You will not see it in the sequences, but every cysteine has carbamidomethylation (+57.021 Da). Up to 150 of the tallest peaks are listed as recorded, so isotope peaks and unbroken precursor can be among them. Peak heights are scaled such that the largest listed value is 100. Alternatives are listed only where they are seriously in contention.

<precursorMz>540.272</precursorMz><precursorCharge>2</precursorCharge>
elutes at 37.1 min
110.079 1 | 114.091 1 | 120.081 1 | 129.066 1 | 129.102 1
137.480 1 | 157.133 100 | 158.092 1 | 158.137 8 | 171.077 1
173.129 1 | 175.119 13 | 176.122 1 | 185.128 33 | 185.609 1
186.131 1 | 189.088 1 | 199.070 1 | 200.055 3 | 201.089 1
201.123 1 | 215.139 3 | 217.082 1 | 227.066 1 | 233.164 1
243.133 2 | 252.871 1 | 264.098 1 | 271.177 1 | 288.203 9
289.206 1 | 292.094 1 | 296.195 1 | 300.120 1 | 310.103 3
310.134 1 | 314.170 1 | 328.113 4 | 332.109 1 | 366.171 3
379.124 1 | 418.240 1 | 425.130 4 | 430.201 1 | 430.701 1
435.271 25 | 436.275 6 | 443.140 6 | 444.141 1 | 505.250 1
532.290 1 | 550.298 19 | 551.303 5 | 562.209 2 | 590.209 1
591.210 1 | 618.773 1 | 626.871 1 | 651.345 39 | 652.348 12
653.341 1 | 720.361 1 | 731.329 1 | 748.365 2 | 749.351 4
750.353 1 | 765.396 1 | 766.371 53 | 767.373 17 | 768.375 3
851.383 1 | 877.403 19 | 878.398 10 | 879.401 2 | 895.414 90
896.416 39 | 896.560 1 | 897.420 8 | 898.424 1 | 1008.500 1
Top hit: AIEN(deam)TDFLR
Match confidence: 99%
Backbone bonds with an ion: 8 of 8; Protein: Calpain-13 (CAPN13, Q6MZZ7); Species: Homo sapiens; Order taken from the database: none
Peaks accounted for: y(1) (175.119); y(2) (288.203); y(3) (435.271); y(4) (550.298); y(5) (651.345); y(6) (766.371); y(7) (895.414); y(8) (1008.500); b(2) (185.128); b(3) (314.170); y(1)-NH3 (158.092); y(2)-NH3 (271.177); y(3)-NH3 (418.240); y(4)-H2O (532.290); y(6)-H2O (748.365); y(6)-NH3 (749.351); y(7)-H2O (877.403); a(2) (157.133); int N(deam)T-CO (189.088); int N(deam)T-H2O (199.070); int IE-CO (215.139); int N(deam)T (217.082); int IE (243.133); int N(deam)TD (332.109); imm F (120.081); a(2) iso1 (158.137); y(1) iso1 (176.122); b(2) iso1 (186.131); y(2) iso1 (289.206); y(3) iso1 (436.275); y(4) iso1 (551.303); y(5) iso1 (652.348); y(6)-NH3 iso1 (750.353); y(6) iso1 (767.373); y(6) iso2 (768.375); y(7) iso1 (896.416); y(7) iso2 (897.420); y(7) iso3 (898.424)

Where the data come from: Sample from Homo sapiens. Protease for the digest: trypsin. For these spectra the fragmentation method was HCD.